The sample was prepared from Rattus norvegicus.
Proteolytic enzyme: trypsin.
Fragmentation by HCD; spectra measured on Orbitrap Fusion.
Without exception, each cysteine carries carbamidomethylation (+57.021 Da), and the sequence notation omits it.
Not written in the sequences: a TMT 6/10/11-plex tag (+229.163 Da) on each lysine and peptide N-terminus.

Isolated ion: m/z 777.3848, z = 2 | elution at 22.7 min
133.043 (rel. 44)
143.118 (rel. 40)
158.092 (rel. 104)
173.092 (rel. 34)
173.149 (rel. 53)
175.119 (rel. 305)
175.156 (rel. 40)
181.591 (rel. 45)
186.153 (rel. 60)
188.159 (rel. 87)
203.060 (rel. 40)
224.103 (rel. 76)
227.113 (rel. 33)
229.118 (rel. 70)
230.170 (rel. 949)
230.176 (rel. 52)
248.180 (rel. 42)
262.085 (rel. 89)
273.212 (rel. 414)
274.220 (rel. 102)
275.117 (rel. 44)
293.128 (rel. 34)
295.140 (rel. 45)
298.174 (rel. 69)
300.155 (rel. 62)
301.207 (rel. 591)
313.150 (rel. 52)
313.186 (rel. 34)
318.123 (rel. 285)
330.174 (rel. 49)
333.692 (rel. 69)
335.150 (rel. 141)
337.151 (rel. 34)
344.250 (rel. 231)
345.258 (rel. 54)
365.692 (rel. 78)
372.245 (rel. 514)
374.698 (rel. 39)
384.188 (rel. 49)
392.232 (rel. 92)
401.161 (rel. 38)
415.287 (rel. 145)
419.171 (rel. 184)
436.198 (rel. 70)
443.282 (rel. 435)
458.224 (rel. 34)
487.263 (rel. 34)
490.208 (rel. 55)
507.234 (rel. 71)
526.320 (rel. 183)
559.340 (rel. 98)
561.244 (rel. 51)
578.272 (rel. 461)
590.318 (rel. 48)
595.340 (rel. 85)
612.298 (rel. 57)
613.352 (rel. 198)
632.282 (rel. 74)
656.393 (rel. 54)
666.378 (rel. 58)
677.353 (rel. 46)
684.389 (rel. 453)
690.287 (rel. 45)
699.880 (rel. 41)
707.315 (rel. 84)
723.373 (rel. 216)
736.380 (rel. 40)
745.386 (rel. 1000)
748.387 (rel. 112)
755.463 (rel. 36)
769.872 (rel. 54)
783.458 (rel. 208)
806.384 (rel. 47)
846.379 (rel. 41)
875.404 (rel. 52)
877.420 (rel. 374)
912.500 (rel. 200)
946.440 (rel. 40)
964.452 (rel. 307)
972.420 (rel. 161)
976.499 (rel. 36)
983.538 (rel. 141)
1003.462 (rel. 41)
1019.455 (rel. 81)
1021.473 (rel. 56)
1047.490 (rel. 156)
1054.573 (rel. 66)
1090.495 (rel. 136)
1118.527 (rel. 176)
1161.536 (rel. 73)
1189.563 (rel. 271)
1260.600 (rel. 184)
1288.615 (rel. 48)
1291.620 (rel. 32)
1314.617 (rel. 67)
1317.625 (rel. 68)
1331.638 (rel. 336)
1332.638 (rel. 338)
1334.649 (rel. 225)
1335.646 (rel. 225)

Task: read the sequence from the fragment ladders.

The 2+ precursor ion, m/z 777.3848, has neutral mass 1552.755 Da.

y series, C-terminal residue first, counted from water plus a proton (19.018):
y1 175.119: +156.101 = R
y2 335.150: +160.031 = C(+57.02)
y3 436.198: +101.048 = T
y4 507.234: +71.036 = A
y5 578.272: +71.038 = A
y6 707.315: +129.043 = E
y7 806.384: +99.069 = V
y8 877.420: +71.036 = A
y9 964.452: +87.032 = S
From the last y ion up to MH+: 589.31 = a gap (residues unknown)

b-ion series, N-terminus onward, starting at 1.007 (a proton):
b1 301.207: +300.200 = A with the terminal +229.16
b2 372.245: +71.038 = A
b3 443.282: +71.037 = A
b4 590.318: +147.036 = M(+15.99)
b5 677.353: +87.035 = S
b6 748.387: +71.034 = A
b8 976.499: +228.112 = maybe D + L/I, or E + V, or M + P; order not shown

Spectrum assigned to AAAM[Oxidation]SAVEAATCR (calc. 1552.754 Da).

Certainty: 0.99
Peaks accounted for: 745.39 is precursor-CH4SO++; 230.17 is whole tag; 301.21 is b1; 372.25 is b2; 578.27 is y5; 684.39 is b6-CH4SO; 443.28 is b3; 273.21 is a1; 877.42 is y8; 964.45 is y9; 175.12 is y1; 318.12 is y2-NH3; 1189.56 is y12-CH4SO; 344.25 is a2; 783.46 is b7-CH4SO; 912.50 is b8-CH4SO; 613.35 is b5-CH4SO; 419.17 is y3-NH3; 526.32 is b4-CH4SO; 1118.53 is y11-CH4SO; 1047.49 is y10-CH4SO; 415.29 is a3; 335.15 is y2; 983.54 is b9-CH4SO; 748.39 is b6; 158.09 is y1-NH3; 707.32 is y6; 507.23 is y4; 436.20 is y3; 1054.57 is b10-CH4SO; 300.16 is int(AVE); 490.21 is y4-NH3; 561.24 is y5-NH3; 590.32 is b4; 806.38 is y7; 677.35 is b5; 690.29 is y6-NH3; 133.04 is imm C(cam); 946.44 is y9-H2O; 976.50 is b8